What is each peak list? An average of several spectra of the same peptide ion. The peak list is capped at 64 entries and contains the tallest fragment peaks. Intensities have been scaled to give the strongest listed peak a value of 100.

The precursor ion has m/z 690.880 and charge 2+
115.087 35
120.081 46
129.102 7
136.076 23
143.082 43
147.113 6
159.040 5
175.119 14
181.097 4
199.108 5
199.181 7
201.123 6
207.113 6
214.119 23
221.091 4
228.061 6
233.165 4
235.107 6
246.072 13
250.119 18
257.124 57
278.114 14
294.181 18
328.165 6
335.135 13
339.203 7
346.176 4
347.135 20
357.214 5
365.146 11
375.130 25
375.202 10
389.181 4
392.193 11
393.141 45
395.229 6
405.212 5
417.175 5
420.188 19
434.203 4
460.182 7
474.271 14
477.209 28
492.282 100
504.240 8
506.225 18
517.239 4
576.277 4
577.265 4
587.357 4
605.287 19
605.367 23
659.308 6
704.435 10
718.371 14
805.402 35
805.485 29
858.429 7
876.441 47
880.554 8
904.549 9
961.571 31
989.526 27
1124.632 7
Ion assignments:
- y1, 147.113
- y2, 294.181
- y3, 395.229
- y4, 492.282
- y5, 605.367
- y6, 704.435
- y7, 805.485
- y8, 904.549
- y9, 961.571
- y10, 1124.632
- b1, 143.082
- b2, 257.124
- b3, 420.188
- b4, 477.209
- b5, 576.277
- y1-H2O, 129.102
- y4-H2O, 474.271
- y5-H2O, 587.357
- b4-NH3, 460.182
- a1, 115.087
- a3, 392.193
- int. PT-H2O, 181.097
- int. PT, 199.108
- int. VT, 201.123
- int. YG, 221.091
- int. NY-CO, 250.119
- int. NY, 278.114
- int. PTF-H2O, 328.165
- int. NYG, 335.135
- int. PTF, 346.176
- int. GVTV, 357.214
- int. NYGV, 434.203
- imm(F), 120.081
- imm(Y), 136.076
Possible peptides:
- [Carbamyl]-VNYGVTVLPTFK	99%
Mods: carbamylation on the N-terminus; Chemical formula: C65H101N15O18; Cleavages seen: 11 of 11; Protein match: Maltose/maltodextrin-binding periplasmic protein (malE, P0AEX9); Location: 266-277; Protein's organism: Escherichia coli

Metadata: organism=Escherichia coli. Fragment ions were generated by HCD.